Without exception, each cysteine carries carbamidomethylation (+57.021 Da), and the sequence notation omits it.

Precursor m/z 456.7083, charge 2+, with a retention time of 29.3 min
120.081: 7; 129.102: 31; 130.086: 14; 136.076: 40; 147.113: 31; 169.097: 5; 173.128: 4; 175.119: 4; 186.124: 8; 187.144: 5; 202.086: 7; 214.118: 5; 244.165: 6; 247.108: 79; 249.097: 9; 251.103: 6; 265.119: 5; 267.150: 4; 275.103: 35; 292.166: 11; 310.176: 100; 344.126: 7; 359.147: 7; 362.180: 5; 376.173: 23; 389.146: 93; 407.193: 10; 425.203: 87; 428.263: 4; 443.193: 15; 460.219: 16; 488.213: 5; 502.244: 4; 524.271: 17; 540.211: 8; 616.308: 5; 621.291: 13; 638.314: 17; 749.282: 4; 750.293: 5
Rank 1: [Gln->pyro-Glu]-QYNVDYK (confident)
Molecular formula: C42H57N9O14 | Precursor mass error: -0.5 ppm
Fragment assignments:
| m/z | ion |
|---|---|
| 310.176 | y2 |
| 389.146 | b3 |
| 425.203 | y3 |
| 247.108 | a2 |
| 136.076 | immonium Y |
| 275.103 | b2 |
| 129.102 | y1-H2O |
| 147.113 | y1 |
| 524.271 | y4 |
| 638.314 | y5 |
| 460.219 | a4 |
| 130.086 | y1-NH3 |
| 621.291 | y5-NH3 |
| 292.166 | y2-H2O |
| 407.193 | y3-H2O |
| 186.124 | int NV-CO |
| 488.213 | b4 |
| 214.118 | int NV |
| 749.282 | b6-NH3 |

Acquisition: The sample was obtained from Homo sapiens. Protease for the digest: trypsin. These are HCD spectra.